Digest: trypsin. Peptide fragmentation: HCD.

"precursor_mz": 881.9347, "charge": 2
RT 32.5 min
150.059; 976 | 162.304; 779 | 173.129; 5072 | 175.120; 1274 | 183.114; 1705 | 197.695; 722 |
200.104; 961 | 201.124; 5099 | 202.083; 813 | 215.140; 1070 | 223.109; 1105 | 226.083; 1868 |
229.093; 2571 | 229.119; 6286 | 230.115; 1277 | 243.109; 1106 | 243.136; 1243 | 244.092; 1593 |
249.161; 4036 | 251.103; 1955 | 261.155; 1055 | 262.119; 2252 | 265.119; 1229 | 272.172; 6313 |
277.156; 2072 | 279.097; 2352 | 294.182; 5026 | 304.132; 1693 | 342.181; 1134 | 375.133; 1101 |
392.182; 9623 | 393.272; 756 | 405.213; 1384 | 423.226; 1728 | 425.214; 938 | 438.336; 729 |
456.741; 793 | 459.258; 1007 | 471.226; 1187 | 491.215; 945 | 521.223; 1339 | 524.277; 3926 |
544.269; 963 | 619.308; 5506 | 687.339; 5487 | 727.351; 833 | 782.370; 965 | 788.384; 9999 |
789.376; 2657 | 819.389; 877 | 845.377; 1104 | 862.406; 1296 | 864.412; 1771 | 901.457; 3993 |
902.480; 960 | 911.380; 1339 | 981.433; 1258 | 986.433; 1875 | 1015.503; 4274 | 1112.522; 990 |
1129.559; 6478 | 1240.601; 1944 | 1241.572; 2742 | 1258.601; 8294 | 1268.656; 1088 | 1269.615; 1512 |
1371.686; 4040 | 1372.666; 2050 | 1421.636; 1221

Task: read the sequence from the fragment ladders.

The neutral mass is 1761.855 Da for the 2+ precursor at m/z 881.9347.

We read the y series from the C-terminus, starting from water plus a proton (19.018):
y2 294.182: +275.164 = a mass that would fit F + K
y3 423.226: +129.044 = E
y4 524.277: +101.051 = T
y5 687.339: +163.062 = Y
y6 788.384: +101.045 = T
y8 1015.503: +227.119 = a mass that would fit A + R, or L/I + N, or Q + V
y9 1129.559: +114.056 = N
y10 1258.601: +129.042 = E
y11 1371.686: +113.085 = L/I
End of the y ladder to MH+: 391.18 = an open gap

The b-ion series, read from the N-terminus, with a start of 1.007 (one proton):
b2 229.119: +228.112 = a mass that would fit D + L/I, or E + V, or M + P
b3 392.182: +163.063 = Y
b ion 862.406: +470.224 = an open gap

From b 862.406, y 1015.503 and the neutral mass: 114.04 = N
From b 862.406, y 788.384 and the neutral mass: 113.08 = L/I

Together the steps give [228.112 Da]YLENNLTYTE[275.164 Da], with each open stretch written as its mass. L is written for L/I.

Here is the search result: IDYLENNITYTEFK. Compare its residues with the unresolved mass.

228.112 = ID (calculated 228.111)
275.164 = FK (calculated 275.163)
Peptide mass: 1761.846 Da (calculated).

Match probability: 0.99
Ions assigned:
- a(2), 201.124
- int(IT), 215.140
- int(EN-H2O), 226.083
- int(NN), 229.093
- b(2), 229.119
- int(LE), 243.136
- int(EN), 244.092
- int(DY-CO), 251.103
- int(TY), 265.119
- y(2)-NH3, 277.156
- int(DY), 279.097
- y(2), 294.182
- int(NNI), 342.181
- b(3), 392.182
- y(3)-H2O, 405.213
- y(3), 423.226
- int(DYLE), 521.223
- y(4), 524.277
- y(5), 687.339
- y(6), 788.384
- b(7)-NH3, 845.377
- b(7), 862.406
- y(8), 1015.503
- y(9)-NH3, 1112.522
- y(9), 1129.559
- y(10)-H2O, 1240.601
- y(10)-NH3, 1241.572
- y(10), 1258.601
- y(11), 1371.686